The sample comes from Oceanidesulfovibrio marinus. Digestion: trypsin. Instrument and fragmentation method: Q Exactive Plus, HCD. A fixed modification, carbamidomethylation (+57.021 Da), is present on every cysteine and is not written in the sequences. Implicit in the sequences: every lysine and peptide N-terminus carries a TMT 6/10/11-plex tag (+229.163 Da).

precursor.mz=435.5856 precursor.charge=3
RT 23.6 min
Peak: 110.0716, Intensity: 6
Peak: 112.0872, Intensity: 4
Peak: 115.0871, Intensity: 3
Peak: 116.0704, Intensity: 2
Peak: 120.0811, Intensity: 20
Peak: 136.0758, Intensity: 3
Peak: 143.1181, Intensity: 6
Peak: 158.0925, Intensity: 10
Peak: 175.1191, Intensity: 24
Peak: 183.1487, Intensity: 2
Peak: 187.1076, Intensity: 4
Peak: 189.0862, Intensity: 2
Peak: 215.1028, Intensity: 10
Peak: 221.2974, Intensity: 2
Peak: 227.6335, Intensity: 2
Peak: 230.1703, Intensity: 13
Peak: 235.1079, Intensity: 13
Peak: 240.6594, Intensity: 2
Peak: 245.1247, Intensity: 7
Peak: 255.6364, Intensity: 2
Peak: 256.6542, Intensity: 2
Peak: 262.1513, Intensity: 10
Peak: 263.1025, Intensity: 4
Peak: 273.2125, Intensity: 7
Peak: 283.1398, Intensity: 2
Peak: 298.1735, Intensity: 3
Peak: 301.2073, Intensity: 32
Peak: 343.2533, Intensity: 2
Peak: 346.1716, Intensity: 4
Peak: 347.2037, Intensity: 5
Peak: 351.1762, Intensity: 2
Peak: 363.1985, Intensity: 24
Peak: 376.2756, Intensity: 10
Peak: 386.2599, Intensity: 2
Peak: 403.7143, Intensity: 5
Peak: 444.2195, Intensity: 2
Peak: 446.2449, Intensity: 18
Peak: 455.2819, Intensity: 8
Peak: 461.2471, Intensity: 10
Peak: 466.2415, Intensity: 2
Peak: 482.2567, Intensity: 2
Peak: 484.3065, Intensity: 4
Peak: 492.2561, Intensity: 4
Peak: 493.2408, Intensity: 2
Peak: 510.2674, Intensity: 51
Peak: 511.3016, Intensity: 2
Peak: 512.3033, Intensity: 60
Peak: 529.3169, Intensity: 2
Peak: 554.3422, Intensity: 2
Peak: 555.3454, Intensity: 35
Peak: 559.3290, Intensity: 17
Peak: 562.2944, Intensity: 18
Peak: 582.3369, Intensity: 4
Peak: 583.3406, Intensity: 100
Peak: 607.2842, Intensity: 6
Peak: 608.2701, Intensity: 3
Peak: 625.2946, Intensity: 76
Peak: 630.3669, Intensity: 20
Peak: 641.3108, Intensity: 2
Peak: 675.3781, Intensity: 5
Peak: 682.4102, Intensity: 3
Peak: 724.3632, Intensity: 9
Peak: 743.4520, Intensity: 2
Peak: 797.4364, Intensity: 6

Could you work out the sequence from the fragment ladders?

At charge 3+, a precursor m/z of 435.5856 gives a neutral mass of 1303.735 Da.

y series, C-terminal residue first, counted from water plus a proton (19.018):
y1 175.1191: +156.1013 = R
y3 347.2037: +172.0846 = a gap that may be A + T (this step gives no order)
y4 461.2471: +114.0434 = N
y5 562.2944: +101.0473 = T
y6 675.3781: +113.0837 = L/I
From the last y ion to the whole peptide (MH+): 629.36 = a gap of unknown composition

Start at 1.007 (a proton) and follow the b series from the N-terminus:
b2 446.2449: +445.2376 = a gap that may be D + T, or E + S, after taking off the terminal +229.16 (this step gives no order)
b3 559.3290: +113.0841 = L/I
b4 630.3669: +71.0379 = A
b5 743.4520: +113.0851 = L/I

Putting the steps together: <gap 445.2376>LALTN<gap 172.0846>R. This is not a full sequence. Any L could be I.

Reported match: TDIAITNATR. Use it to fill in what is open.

445.2376 = (+229.16)-TD (calculated 445.238)
172.0846 = AT (calculated 172.085)
The peptide's calculated mass is 1303.730 Da.

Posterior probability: 99%
Interpreted peaks: {"175.1191": "y1", "347.2037": "y3", "461.2471": "y4", "562.2944": "y5", "675.3781": "y6", "446.2449": "b2", "559.3290": "b3", "630.3669": "b4", "743.4520": "b5", "158.0925": "y1-NH3", "444.2195": "y4-NH3", "112.0872": "Imm-R-NH3", "230.1703": "tag ion"}